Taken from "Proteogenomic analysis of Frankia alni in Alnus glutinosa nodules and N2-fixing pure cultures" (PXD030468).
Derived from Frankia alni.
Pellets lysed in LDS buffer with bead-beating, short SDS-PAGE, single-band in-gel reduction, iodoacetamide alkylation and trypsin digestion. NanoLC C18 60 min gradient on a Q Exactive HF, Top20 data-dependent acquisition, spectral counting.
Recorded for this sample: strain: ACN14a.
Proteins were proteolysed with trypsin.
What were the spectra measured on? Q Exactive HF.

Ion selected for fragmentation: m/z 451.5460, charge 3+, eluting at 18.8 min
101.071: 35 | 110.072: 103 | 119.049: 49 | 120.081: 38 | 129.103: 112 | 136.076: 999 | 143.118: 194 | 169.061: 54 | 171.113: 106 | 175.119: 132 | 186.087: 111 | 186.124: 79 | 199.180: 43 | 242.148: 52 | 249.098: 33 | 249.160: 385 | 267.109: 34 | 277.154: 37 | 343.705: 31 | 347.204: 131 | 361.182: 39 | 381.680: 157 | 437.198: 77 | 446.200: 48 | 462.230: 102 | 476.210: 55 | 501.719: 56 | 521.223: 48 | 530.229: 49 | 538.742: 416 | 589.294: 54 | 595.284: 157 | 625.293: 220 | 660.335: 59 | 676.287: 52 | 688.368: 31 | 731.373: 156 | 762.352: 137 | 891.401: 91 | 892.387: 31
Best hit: YLGQEHYDTAR
Reliability: 0.99
Modifications: none | Chemical formula: C59H85N17O20 | Theoretical neutral mass: 1351.6157 Da | Precursor error: +0.4 ppm | Share of listed intensity explained: 80% | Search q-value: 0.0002 | Organism: Frankia alni | Order taken from the database: G3-Q4, T9-A10
Interpreted peaks:
ion	m/z
Imm-Q	101.071
Imm-H	110.072
Imm-Y	136.076
internal LG-CO	143.118
internal LG	171.113
y1	175.119
internal GQ	186.087
internal EH-H2O	249.098
a2	249.160
internal EH	267.109
b2	277.154
y3	347.204
y6²⁺	381.680
b7-H2O²⁺	437.198
b7²⁺	446.200
b4	462.230
y8-NH3²⁺	501.719
y9-NH3²⁺	530.229
y9²⁺	538.742
y10²⁺	595.284
y5	625.293
y6	762.352
b7	891.401